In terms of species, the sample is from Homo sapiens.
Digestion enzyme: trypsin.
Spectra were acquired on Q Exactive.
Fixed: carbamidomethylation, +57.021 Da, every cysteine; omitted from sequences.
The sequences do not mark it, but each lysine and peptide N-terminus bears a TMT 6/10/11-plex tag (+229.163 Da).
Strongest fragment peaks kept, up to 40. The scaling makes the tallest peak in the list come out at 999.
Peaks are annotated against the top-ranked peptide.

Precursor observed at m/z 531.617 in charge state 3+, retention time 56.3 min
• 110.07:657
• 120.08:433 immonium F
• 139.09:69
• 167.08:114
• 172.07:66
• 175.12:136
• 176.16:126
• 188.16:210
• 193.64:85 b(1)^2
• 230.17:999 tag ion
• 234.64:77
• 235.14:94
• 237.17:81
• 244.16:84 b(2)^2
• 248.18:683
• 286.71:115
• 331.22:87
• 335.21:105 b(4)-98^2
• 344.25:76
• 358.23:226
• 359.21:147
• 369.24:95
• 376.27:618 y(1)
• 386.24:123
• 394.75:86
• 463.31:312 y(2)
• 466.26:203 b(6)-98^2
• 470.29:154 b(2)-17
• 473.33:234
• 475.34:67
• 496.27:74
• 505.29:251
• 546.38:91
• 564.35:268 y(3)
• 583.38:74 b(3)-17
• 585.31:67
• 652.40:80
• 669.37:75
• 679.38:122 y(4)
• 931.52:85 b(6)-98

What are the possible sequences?
RTLS(+79.97)FDTSK [99%]

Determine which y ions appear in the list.
y1, y2, y3 and y4.